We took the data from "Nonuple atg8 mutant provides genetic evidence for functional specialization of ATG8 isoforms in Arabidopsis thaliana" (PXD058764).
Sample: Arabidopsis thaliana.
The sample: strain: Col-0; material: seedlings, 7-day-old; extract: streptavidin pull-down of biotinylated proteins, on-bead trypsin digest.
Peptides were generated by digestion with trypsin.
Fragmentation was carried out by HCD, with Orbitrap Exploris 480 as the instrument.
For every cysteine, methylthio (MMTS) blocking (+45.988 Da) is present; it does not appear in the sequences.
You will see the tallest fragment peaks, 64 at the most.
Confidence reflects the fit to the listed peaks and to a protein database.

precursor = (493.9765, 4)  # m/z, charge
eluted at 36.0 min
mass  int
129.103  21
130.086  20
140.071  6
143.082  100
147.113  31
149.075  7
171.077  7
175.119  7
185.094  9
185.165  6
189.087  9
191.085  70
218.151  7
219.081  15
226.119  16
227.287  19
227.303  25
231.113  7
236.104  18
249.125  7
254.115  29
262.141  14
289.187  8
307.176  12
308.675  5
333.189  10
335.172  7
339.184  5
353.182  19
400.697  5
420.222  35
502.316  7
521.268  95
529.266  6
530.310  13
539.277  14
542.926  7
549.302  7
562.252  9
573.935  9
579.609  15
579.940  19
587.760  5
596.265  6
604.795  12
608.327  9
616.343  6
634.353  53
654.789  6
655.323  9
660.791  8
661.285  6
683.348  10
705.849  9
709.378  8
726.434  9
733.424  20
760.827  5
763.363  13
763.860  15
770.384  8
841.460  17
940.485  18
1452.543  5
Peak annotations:
  129.103 y1-H2O
  130.086 y1-NH3
  147.113 y1
  191.085 a2
  218.151 y2
  219.081 b2
  289.187 y3
  529.266 y5-NH3
  539.277 y10^2+
  542.926 y15^3+
  604.795 y11^2+
  655.323 y12^2+
  683.348 y6
  705.849 y13^2+
  763.363 y14^2+
  763.860 y14^2+ M+1
  770.384 y7
  940.485 y9
Assignment: SMQTDTTMHGLSHQEAAK
Certainty: 0.99
Chemical formula: C79H129N25O30S2
Monoisotopic mass: 1971.8779 Da
Precursor mass error: -0.5 ppm